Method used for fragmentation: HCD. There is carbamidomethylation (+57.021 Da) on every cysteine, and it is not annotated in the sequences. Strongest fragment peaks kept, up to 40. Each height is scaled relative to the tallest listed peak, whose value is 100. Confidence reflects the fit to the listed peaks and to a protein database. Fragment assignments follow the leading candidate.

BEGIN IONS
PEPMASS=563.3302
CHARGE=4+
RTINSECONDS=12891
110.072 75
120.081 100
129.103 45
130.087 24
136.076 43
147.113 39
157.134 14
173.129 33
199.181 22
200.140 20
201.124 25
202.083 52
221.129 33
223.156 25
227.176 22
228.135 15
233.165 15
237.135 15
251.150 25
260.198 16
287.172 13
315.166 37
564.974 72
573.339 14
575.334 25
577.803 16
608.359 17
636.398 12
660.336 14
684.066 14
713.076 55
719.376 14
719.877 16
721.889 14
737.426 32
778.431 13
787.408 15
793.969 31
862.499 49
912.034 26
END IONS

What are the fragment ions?
ion	m/z
imm H	110.072
imm F	120.081
y1-H2O	129.103
y1-NH3	130.087
y1	147.113
a2	173.129
int NI-CO	200.140
b2	201.124
int SN	202.083
int HI-CO	223.156
int NI	228.135
int VH	237.135
int HI	251.150
y2	260.198
a3	287.172
b3	315.166
y15 3+	575.334
y16 3+	608.359
y11 2+	636.398
y18 3+	684.066
y19 3+	713.076
y13 2+	737.426
y14 2+	793.969
y15 2+	862.499
y16 2+	912.034

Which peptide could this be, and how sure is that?
  ISNIVHISN(+0.98)LVRPFTLGQLK | very likely, 90%
  ISNIVHISNLVRPFTLGQ(+0.98)LK | long shot, 5%
Localization is not certain.

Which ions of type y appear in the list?
y1, y2, y11, y13, y14, y15, y16, y18 and y19.